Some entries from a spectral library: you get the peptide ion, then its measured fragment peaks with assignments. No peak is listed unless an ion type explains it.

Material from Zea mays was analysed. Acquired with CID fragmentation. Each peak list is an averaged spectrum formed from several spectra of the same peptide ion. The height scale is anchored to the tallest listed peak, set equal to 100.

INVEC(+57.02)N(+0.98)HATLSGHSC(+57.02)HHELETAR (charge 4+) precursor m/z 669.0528
228.130 20 b2+
428.212 14 y7++
476.239 9 y4+
589.321 21 y5+
612.264 10 b11-NH3++
620.271 14 y10++
620.772 15 b11++
648.291 11 y17+++
664.791 16 parent-NH3++++
665.042 19 parent-NH3++++ iso1
686.639 12 y18+++
688.798 11 y11++
717.311 11 y12++
717.811 15 b13++
718.362 30 y6+
739.983 37 y19+++
760.823 22 y13++
761.326 26 b14++
782.996 65 y20+++
810.014 11 b21+++
816.019 88 y21+++
854.032 100 y22+++
855.418 30 y7+
867.890 22 y15++
868.392 33 y15++ iso1
903.407 30 y16++
903.909 37 y16++ iso1
971.935 11 y17++
972.437 16 y17++ iso1
992.476 11 y8+
1029.458 13 y18++
1109.472 11 y19++
1173.993 14 y20++
ID confidence: 0.98

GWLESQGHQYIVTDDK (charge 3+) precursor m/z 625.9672
216.109 9 a2+
244.103 16 b2+
262.135 6 y2+
357.186 8 b3+
377.161 5 y3+
460.195 3 y4-H2O+
478.206 11 y4+
486.224 4 b4+
544.926 5 y14+++
559.769 3 y9++
577.274 13 y5+
588.279 9 y10++
619.956 3 parent-H2O+++
652.305 11 y11++
690.355 8 y6+
695.823 39 y12++
751.338 14 y13-H2O++
760.343 68 y13++
798.872 5 b14-H2O++
807.879 4 b14++
808.378 7 y14-NH3++
816.885 100 y14++
853.418 9 y7+
981.476 6 y8+
1118.533 3 y9+
1175.554 4 y10+
ID confidence: 0.99

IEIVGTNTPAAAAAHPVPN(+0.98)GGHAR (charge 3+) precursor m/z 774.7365
215.134 10 a2+
243.128 30 b2+
356.211 33 b3+
455.278 10 b4+
497.250 16 y5+
498.246 7 y5+ iso1
512.295 9 b5+
656.321 7 y21+++
694.017 9 y22+++
709.326 23 y7+
747.870 52 y16++
768.724 7 parent-H2O+++
769.057 13 parent-NH3+++
798.396 18 y17++
798.896 29 y17++ iso1
808.396 7 y8+
828.437 12 b8+
855.416 23 y18++
905.444 42 y9+
925.447 9 y20-H2O++
925.940 16 y20-NH3++
934.448 100 y20++
975.468 9 y21-NH3++
983.982 44 y21++
1032.011 5 y22-NH3++
1040.530 13 y22++
1042.501 12 y10+
ID confidence: 0.99

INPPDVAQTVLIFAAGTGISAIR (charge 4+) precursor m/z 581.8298
213.157 13 VL internal
219.110 6 FA internal
228.131 31 b2+
233.163 10 IF-CO internal
261.154 11 IF internal
288.199 13 y2+
310.136 19 PPD internal
312.151 13 PDV internal
314.203 17 TVL internal
359.233 19 y3+
403.230 5 IFAA internal
405.209 6 b4-NH3+
409.202 22 PPDV internal
410.211 6 PPDV internal iso1
414.234 9 y9-H2O++
446.266 100 y4+
449.752 9 y10-H2O++
480.242 23 PPDVA internal
509.268 18 a5+
523.290 20 y11-H2O++
532.294 7 y11++
537.259 8 b5+
559.351 27 y5+
579.833 10 y12-H2O++
608.291 19 PPDVAQ internal
616.369 57 y6+
636.326 25 b6+
645.376 14 y13++
707.364 15 b7+
717.417 25 y7+
756.432 15 y8-H2O+
774.437 48 y8+
775.430 15 parent+++
827.467 18 y9-H2O+
835.429 7 b8+
845.477 36 y9+
898.496 10 y10-H2O+
916.506 23 y10+
918.446 9 b9-H2O+
1045.572 11 y11-H2O+
1063.573 17 y11+
1148.615 9 b11+
ID confidence: 0.99